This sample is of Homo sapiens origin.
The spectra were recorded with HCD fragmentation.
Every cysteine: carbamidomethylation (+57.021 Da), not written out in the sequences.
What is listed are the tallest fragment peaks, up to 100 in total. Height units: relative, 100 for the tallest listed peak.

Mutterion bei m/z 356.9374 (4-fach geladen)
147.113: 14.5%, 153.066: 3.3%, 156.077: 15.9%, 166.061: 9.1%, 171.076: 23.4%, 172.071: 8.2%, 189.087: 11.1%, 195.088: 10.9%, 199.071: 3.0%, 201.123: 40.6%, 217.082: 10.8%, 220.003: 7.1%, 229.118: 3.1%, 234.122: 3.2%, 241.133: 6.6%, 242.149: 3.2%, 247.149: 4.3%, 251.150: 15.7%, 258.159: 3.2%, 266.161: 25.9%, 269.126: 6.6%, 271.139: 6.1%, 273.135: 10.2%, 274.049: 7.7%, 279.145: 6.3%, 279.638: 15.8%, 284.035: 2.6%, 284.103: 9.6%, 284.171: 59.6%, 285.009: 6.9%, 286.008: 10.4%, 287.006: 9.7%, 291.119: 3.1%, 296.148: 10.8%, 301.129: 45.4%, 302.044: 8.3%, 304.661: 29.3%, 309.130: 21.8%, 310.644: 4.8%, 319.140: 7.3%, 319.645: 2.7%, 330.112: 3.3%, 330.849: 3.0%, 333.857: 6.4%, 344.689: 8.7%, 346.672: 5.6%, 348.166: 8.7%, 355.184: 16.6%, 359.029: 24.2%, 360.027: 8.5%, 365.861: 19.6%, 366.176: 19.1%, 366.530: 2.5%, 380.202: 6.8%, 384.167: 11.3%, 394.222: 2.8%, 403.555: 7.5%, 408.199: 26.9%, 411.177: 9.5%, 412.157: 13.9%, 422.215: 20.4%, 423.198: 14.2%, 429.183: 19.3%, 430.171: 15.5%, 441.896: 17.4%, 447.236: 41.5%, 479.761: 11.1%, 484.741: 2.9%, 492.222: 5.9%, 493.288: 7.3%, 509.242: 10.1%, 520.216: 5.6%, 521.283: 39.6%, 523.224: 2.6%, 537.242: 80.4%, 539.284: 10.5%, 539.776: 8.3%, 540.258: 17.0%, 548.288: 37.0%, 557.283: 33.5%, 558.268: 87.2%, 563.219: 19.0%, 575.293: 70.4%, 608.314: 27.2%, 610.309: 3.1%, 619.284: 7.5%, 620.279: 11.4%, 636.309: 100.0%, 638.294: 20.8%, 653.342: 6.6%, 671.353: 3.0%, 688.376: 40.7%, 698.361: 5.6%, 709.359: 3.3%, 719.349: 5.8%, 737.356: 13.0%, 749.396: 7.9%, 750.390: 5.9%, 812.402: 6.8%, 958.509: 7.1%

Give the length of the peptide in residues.
The peptide is 12 residues long.

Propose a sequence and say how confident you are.
TDIHGNVLQYHK (confident, 99%)

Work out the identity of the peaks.
y1 = 147.11, a2 = 189.09, b2-H2O = 199.07, b2 = 217.08, y2-H2O = 266.16, int(GNV) = 271.14, y4-NH3 2+ = 279.64, y2 = 284.17, int(HGN) = 309.13, b6-H2O 2+ = 310.64, b6 2+ = 319.65, y5 2+ = 344.69, y9 3+ = 365.86, int(DIH) = 366.18, y6 2+ = 394.22, y10 3+ = 403.56, int(HGNV) = 408.20, int(IHGN) = 422.22, int(DIHG) = 423.20, y11 3+ = 441.90, y3 = 447.24, y8 2+ = 479.76, y9-NH3 2+ = 539.78, y9 2+ = 548.29, y4-H2O = 557.28, y4-NH3 = 558.27, y4 = 575.29, b6-H2O = 620.28, b6 = 638.29, y11-H2O 2+ = 653.34, y5-NH3 = 671.35, y5 = 688.38, a7 = 709.36, b7-H2O = 719.35, b7 = 737.36, y8 = 958.51